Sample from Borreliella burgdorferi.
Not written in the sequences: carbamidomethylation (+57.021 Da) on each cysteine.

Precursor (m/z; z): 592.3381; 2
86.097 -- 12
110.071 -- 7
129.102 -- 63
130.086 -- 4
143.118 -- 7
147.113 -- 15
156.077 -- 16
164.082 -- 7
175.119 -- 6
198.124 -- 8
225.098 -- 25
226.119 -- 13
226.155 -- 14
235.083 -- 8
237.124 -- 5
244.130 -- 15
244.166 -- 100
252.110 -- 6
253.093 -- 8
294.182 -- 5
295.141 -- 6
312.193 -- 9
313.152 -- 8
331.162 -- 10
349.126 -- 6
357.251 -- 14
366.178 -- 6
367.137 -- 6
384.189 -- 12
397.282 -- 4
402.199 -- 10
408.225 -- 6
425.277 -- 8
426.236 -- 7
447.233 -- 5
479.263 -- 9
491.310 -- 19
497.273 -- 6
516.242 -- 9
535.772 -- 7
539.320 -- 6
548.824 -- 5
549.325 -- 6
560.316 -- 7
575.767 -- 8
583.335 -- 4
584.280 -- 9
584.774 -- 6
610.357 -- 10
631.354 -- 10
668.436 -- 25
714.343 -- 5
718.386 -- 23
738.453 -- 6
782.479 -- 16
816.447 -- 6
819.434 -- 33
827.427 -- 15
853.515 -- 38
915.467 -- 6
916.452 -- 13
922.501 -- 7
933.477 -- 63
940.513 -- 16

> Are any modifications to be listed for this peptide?
Yes, record deamidation on N2.

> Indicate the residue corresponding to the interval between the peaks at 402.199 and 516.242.
They sit 114.043 apart, and that matches asparagine (N) (residue mass 114.043).

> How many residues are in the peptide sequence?
A total of 11 residues.

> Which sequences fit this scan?
SN[+0.9840]KANPTLLPK (0.99)

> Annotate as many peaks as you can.
244.166 y2, 129.102 y1-18, 853.515 y8, 668.436 y6, 491.310 y9^2, 782.479 y7, 940.513 b9, 147.113 y1, 244.130 N[+0.9840]K internal, 827.427 b8, 357.251 y3, 226.155 y2-18, 384.189 b4-18, 86.097 Imm-L/I, 331.162 b3, 402.199 b4, 312.193 PTL internal, 516.242 b5, 313.152 b3-18, 425.277 PTLL internal, 922.501 b9-18, 426.236 NPTL internal, 549.325 y10^2 iso1, 548.824 y10^2, 714.343 b7, 294.182 PTL-18 internal, 130.086 y1-17, 583.335 precursor-18^2

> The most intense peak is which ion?
Ion y2 is the peak at m/z 244.166: the last 2 residues (PK), charge 1+.

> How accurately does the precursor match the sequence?
With a calculated m/z of 592.3377, the error comes to +0.7 ppm.

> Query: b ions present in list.
b3, b4, b5, b7, b8 and b9.